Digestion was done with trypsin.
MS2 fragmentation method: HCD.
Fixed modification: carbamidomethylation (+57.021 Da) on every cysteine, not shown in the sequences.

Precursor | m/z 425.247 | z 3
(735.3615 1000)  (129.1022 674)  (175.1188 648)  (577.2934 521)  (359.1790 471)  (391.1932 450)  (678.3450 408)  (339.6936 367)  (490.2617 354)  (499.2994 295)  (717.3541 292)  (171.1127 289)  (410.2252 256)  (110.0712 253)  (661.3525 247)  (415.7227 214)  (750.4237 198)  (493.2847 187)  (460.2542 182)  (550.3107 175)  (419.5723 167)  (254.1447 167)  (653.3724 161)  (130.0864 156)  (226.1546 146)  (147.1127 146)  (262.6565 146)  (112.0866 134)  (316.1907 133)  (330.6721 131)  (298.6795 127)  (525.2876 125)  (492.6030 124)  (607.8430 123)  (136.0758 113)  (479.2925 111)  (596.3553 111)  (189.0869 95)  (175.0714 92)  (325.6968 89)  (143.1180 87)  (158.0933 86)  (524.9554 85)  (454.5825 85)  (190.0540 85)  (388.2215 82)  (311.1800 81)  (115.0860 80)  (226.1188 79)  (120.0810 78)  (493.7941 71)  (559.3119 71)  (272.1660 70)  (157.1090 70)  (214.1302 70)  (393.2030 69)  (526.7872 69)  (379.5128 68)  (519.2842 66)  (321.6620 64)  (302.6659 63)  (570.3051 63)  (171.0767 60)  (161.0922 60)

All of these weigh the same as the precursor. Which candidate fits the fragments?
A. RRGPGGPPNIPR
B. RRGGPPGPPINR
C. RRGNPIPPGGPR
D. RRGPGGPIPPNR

RRGGPPGPPINR (B).

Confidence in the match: confident
Fragment matches: {"y(1)": 175.1188, "b(7)++": 339.6936, "y(4)": 499.2994, "b(4)-NH3": 410.2252, "b(7)-NH3": 661.3525, "y(7)": 750.4237, "b(10)++": 493.2847, "b(11)++": 550.3107, "parent-NH3+++": 419.5723, "b(5)-NH3++": 254.1447, "y(6)": 653.3724, "b(5)++": 262.6565, "immonium R-NH3": 112.0866, "y(5)++": 298.6795, "y(5)": 596.3553, "y(1)-NH3": 158.0933, "b(8)++": 388.2215, "b(6)++": 311.1800, "y(11)++": 559.3119, "b(2)++": 157.1090, "b(4)++": 214.1302, "b(6)-NH3++": 302.6659}